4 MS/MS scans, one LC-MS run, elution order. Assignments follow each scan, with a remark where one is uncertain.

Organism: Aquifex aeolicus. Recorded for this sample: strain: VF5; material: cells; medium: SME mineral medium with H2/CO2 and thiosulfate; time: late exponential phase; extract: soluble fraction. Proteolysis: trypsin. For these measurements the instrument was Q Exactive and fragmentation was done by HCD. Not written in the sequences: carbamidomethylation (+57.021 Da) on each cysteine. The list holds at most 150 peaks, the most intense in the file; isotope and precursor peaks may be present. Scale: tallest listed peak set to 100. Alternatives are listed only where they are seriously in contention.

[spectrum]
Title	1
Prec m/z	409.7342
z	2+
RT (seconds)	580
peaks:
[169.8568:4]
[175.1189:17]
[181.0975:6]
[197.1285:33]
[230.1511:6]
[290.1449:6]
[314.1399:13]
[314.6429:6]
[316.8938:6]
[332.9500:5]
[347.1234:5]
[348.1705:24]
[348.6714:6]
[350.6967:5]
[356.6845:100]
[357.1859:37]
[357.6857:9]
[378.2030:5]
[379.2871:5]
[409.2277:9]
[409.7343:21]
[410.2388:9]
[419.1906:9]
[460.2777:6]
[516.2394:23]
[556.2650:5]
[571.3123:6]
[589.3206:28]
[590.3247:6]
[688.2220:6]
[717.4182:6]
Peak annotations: 460.28 y4, 589.32 y5, 717.42 y6, 230.15 b2, 571.31 y5-H2O, 350.70 y6-NH3(2+), 409.73 prec(2+), 410.24 prec(2+) isotope, 590.32 y5 isotope
Best match: TKEEALK
P(correct): 0.80

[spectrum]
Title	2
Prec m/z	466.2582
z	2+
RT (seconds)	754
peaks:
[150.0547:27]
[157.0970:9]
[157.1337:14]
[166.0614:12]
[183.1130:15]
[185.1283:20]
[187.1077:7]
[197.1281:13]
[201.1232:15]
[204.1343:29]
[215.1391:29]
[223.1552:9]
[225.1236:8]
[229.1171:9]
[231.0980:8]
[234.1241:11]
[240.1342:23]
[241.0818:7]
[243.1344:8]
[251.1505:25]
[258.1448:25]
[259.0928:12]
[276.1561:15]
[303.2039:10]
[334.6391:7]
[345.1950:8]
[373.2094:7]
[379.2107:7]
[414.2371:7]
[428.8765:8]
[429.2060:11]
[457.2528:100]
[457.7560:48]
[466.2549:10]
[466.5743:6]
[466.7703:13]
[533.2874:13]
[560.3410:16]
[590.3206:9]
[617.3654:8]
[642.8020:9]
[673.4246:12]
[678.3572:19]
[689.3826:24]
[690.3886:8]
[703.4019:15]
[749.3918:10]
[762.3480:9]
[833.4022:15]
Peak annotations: 204.13 y2, 303.20 y3, 560.34 y5, 673.42 y6, 259.09 b2, 187.11 y2-NH3, 414.24 y4-H2O, 241.08 b2-H2O, 231.10 a2, 457.25 prec-H2O(2+), 457.76 prec-H2O(2+) isotope
Best match: EEIKEVGK
P(correct): 0.65

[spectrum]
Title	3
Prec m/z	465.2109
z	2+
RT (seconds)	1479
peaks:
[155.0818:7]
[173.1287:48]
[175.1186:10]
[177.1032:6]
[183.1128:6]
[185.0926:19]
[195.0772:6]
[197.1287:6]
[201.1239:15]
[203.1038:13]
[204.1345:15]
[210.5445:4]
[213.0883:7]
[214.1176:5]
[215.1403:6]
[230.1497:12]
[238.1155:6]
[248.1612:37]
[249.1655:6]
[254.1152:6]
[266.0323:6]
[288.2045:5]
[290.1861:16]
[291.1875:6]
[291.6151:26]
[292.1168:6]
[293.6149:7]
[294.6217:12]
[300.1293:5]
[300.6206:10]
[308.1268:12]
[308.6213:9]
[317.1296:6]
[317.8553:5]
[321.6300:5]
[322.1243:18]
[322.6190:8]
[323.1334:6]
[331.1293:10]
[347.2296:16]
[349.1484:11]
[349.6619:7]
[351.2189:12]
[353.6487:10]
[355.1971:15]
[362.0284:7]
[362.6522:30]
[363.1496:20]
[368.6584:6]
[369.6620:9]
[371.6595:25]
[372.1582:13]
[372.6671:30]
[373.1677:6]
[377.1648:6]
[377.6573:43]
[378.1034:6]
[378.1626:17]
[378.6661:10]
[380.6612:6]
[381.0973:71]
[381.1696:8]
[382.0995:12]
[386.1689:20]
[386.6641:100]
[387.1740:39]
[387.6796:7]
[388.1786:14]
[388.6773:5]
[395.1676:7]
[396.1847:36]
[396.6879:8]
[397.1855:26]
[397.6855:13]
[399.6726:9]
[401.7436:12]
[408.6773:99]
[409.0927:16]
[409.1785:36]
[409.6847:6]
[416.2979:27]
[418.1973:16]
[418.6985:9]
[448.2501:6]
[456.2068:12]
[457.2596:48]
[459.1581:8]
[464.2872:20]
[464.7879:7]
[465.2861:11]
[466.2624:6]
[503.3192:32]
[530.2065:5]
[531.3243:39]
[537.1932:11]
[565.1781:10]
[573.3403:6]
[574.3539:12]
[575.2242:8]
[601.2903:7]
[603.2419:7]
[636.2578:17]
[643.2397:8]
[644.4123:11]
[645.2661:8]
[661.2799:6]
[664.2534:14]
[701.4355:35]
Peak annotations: none
Best match: no peptide assigned

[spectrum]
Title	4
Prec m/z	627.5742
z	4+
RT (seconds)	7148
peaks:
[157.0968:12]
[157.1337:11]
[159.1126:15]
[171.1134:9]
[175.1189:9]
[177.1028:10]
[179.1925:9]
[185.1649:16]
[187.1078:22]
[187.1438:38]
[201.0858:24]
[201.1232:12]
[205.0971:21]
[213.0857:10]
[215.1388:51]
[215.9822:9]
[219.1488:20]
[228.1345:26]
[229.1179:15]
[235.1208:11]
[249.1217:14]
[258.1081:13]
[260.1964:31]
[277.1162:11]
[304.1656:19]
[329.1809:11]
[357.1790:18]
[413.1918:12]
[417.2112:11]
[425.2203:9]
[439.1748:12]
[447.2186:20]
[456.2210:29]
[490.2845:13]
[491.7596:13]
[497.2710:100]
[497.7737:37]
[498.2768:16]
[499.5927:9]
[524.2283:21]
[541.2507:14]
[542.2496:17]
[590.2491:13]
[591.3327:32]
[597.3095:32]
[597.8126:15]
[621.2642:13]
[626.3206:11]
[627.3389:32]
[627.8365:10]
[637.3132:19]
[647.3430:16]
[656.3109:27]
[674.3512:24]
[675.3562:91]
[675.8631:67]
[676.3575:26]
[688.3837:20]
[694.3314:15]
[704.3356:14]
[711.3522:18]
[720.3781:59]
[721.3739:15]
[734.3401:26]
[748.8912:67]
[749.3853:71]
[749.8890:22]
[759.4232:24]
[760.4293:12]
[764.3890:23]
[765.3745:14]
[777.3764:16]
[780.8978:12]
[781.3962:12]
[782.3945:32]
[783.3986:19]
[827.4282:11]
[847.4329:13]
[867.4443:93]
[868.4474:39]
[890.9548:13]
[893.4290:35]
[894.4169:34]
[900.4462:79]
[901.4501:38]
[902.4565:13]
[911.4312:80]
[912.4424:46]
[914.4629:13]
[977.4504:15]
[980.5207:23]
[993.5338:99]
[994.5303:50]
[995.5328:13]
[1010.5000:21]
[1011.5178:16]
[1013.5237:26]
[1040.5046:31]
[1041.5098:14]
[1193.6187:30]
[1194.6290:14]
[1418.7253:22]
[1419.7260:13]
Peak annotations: none
Best match: unidentified